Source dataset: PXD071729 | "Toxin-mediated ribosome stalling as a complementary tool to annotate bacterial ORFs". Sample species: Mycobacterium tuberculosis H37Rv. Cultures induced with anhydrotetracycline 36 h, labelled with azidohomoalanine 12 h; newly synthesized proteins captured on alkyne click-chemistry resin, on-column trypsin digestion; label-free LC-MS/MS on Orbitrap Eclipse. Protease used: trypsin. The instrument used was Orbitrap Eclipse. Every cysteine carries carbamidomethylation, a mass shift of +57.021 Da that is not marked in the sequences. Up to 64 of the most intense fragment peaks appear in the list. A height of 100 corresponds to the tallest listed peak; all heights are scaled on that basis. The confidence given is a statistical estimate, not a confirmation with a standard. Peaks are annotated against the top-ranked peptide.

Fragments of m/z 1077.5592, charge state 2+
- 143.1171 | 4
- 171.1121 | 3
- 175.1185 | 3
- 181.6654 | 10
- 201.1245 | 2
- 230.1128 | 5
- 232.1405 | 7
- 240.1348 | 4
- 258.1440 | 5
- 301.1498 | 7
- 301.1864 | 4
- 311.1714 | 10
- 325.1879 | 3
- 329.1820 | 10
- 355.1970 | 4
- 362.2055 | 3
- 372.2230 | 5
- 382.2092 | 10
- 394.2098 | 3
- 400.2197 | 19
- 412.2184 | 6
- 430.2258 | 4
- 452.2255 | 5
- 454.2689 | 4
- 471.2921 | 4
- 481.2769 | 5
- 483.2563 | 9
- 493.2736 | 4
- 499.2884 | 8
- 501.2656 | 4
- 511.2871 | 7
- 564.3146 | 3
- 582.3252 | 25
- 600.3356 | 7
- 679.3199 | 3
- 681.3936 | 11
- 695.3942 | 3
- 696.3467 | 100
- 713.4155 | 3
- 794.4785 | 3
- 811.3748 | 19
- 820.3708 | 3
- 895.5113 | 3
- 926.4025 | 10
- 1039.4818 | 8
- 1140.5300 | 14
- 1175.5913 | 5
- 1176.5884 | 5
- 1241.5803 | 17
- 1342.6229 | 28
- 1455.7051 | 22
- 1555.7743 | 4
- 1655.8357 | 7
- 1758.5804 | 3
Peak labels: 175.1185 [y1], 232.1405 [y2], 452.2255 [y4], 696.3467 [y6], 811.3748 [y7], 926.4025 [y8], 1039.4818 [y9], 1140.5300 [y10], 1241.5803 [y11], 1342.6229 [y12], 1455.7051 [y13], 1655.8357 [y15], 171.1121 [b2], 258.1440 [b3], 329.1820 [b4], 400.2197 [b5], 499.2884 [b6], 600.3356 [b7], 679.3199 [y6-17], 240.1348 [b3-18], 311.1714 [b4-18], 382.2092 [b5-18], 481.2769 [b6-18], 582.3252 [b7-18], 681.3936 [b8-18], 794.4785 [b9-18], 143.1171 [a2], 301.1864 [a4], 372.2230 [a5], 471.2921 [a6], 201.1245 [int VT], 230.1128 [int SAA]
Top hit: AVSAAVTVLTTTLDDPFGYGR - 0.99
Modified residues: none | Calculated mass: 2153.1004 Da | Error: +1.6 ppm | Precursor neutral mass: 2153.104 Da